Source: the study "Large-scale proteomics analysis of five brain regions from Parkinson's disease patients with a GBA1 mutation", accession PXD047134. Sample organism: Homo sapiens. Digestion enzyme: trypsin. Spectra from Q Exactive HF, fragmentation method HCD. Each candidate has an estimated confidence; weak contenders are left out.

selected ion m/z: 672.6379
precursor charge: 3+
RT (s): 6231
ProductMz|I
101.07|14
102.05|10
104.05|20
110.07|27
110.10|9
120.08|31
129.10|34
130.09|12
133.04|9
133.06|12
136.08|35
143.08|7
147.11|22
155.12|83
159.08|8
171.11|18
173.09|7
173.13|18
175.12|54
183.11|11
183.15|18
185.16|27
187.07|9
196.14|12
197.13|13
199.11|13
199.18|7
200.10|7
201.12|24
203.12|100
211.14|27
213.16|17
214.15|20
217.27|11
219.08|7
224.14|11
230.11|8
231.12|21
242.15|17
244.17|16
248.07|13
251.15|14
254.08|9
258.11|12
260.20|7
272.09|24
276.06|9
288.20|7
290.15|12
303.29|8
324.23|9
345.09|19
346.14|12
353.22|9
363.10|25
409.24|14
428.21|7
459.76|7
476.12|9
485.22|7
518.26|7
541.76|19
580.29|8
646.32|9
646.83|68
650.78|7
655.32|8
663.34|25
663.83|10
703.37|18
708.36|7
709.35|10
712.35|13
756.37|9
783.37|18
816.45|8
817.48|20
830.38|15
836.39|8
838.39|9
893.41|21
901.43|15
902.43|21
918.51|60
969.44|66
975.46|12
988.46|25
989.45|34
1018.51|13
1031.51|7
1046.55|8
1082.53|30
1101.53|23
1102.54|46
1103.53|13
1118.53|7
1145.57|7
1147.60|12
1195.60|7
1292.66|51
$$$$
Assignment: VMDC[Carbamidomethyl]SMPLIGEHQVEDR
Est. probability: 99%
Other contenders: none close
Modifications: carbamidomethylation on C4
Elemental formula: C82H134N24O29S3
Theoretical neutral mass: 2014.8911 Da
Precursor error: +0.4 ppm
Intensity explained: 35%
Bond coverage: 12 of 16
Taxon: Homo sapiens
Neutral mass: 2014.892 Da
Specificity: one end was not made by the enzyme
Residues the ladder does not order: V1-M2, C4-S5, G10-E11, V14-E15
Marked peaks: {"101.07": "imm Q", "102.05": "imm E", "104.05": "imm M", "110.07": "imm H", "133.04": "imm C(cam)", "175.12": "y1", "203.12": "a2", "231.12": "b2", "290.15": "y2", "324.23": "int. PLI", "345.09": "int. DC[Carbamidomethyl]S-18", "346.14": "b3", "363.10": "int. DC[Carbamidomethyl]S", "485.22": "y8^2+", "518.26": "y4", "541.76": "y9^2+", "646.32": "y5", "646.83": "y11^2+", "712.35": "y12^2+", "783.37": "y6", "893.41": "y15^2+", "969.44": "y8", "1082.53": "y9", "1195.60": "y10", "1292.66": "y11"}